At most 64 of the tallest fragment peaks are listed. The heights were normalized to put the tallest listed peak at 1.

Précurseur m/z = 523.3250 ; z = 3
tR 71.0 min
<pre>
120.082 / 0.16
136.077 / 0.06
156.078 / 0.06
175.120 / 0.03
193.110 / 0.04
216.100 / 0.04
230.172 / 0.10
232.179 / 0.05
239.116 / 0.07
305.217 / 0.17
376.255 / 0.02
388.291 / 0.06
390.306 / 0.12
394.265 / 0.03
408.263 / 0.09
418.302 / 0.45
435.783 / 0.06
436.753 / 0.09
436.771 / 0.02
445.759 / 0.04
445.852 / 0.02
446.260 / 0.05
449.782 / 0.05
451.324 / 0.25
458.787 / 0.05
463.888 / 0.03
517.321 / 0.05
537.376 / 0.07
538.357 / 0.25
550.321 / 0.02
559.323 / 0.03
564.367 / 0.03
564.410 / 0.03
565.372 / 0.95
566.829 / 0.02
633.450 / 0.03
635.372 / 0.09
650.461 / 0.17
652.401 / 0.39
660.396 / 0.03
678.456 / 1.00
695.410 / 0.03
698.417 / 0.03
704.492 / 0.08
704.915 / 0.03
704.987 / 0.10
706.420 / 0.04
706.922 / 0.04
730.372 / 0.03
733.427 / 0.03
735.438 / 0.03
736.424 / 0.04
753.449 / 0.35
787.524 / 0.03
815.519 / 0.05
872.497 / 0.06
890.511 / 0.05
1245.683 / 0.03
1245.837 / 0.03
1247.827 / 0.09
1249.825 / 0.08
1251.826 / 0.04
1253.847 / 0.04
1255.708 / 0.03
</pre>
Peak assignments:
- y1, 451.324
- y2, 538.357
- y3, 652.401
- y4, 753.449
- y5, 890.511
- y5++, 445.759
- b1, 418.302
- b2, 565.372
- b3, 678.456
- b4, 815.519
- b4++, 408.263
- b5++, 458.787
- b7++, 559.323
- y3-NH3, 635.372
- y4-H2O, 735.438
- y4-NH3, 736.424
- y5-H2O, 872.497
- y5-H2O++, 436.753
- y7-H2O++, 566.829
- b5-H2O++, 449.782
- b7-H2O++, 550.321
- a1, 390.306
- a2, 537.376
- a3, 650.461
- a4, 787.524
- precursor-H2O+++, 517.321
- int(TN), 216.100
- int(HT), 239.116
- Imm-F, 120.082
- intact tag, 305.217
- y5++ M+1, 446.260
Top candidate: (tmtpro)-IFLHTNSK(tmtpro)
Probability correct: 99%
Close rivals: none
Chemical formula: C60[13C]14H120N14[15N]4O18
Calculated mass: 1566.9379 Da
Precursor error: +9.7 ppm
Intensity explained: 79%
Cleavages seen: 7 of 7
Protein: Sorting nexin-11 (Snx11, Q91WL6)
Protein's organism: Mus musculus
Neutral mass: 1566.953 Da
Residues whose order the peaks leave open: none

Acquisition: organism=Mus musculus. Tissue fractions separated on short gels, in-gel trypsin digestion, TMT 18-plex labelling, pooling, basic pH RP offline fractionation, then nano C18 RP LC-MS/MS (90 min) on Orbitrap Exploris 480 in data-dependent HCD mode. The sample: run type: fraction series; material: cerebellum; fraction: 42. enzyme=trypsin. Spectra from Orbitrap Exploris 480, fragmentation method HCD.